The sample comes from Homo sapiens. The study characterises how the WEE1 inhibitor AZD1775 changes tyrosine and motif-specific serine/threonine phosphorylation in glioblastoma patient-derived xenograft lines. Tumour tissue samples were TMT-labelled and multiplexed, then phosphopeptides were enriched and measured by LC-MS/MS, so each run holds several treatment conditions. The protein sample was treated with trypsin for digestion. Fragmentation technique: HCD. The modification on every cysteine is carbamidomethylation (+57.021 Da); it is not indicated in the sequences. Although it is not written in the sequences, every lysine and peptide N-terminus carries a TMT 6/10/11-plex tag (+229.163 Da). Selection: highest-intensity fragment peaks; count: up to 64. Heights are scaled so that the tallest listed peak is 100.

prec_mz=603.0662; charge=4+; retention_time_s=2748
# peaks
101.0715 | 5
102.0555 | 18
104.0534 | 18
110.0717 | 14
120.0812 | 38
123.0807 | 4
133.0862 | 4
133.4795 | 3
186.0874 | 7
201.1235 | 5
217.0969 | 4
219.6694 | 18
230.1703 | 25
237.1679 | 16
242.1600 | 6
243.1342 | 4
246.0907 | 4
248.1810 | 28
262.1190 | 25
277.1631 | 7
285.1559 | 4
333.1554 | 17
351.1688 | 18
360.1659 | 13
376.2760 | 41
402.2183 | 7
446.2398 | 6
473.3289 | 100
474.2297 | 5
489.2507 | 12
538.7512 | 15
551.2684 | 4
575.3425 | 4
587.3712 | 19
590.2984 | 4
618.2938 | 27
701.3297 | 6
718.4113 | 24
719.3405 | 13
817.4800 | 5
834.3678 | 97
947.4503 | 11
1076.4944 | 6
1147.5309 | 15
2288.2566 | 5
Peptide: GDSETDLEALFNAVMNPK [99%]
Mods: only the fixed ones
Calculated mass: 2408.2299 Da
Mass error: +2.4 ppm
Backbone bonds with an ion: 13 of 17
Observed mass: 2408.236 Da
Assignments: 376.2760 is y1, 473.3289 is y2, 237.1679 is y2++, 587.3712 is y3, 718.4113 is y4, 817.4800 is y5, 402.2183 is b2, 489.2507 is b3, 618.2938 is b4, 719.3405 is b5, 834.3678 is b6, 947.4503 is b7, 1076.4944 is b8, 1147.5309 is b9, 701.3297 is b5-H2O, 590.2984 is a4, 186.0874 is int. NA, 243.1342 is int. LE, 246.0907 is int. MN, 262.1190 is int. FN, 285.1559 is int. NAV, 333.1554 is int. FNA, 446.2398 is int. ALFN, 102.0555 is Imm-E, 104.0534 is Imm-M, 120.0812 is Imm-F, 230.1703 is tag ion